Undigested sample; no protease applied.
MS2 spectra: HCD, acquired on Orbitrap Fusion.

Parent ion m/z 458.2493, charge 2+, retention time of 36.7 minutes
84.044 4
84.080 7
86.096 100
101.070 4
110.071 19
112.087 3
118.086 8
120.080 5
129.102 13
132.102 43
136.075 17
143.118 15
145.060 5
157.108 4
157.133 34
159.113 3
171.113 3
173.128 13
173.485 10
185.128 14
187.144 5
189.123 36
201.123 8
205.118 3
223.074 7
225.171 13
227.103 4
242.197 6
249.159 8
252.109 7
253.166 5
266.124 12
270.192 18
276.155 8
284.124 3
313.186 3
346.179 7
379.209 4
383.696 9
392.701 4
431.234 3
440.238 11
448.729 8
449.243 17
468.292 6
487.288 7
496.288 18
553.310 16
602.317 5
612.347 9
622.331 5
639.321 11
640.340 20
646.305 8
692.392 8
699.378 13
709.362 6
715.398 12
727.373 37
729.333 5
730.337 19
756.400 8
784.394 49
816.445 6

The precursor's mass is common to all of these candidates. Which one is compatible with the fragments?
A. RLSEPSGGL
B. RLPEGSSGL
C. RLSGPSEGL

B. Matching the b and y ions to the spectrum gives 7 for A, 11 for B and 7 for C.

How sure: firm
Fragment ions: 84.044 (imm. E-H2O) | 86.096 (imm. L/I) | 112.087 (imm. R-NH3) | 132.102 (y1) | 145.060 (int(GS)) | 171.113 (y2-H2O) | 189.123 (y2) | 227.103 (int(PE)) | 242.197 (a2) | 253.166 (b2-NH3) | 270.192 (b2) | 276.155 (y3) | 284.124 (int(PEG)) | 383.696 (b8-H2O²⁺) | 392.701 (b8²⁺) | 449.243 (parent-H2O²⁺) | 468.292 (a4) | 496.288 (b4) | 553.310 (b5) | 612.347 (a6) | 622.331 (b6-H2O) | 640.340 (b6) | 646.305 (y7) | 699.378 (a7) | 709.362 (b7-H2O) | 727.373 (b7) | 756.400 (a8) | 784.394 (b8)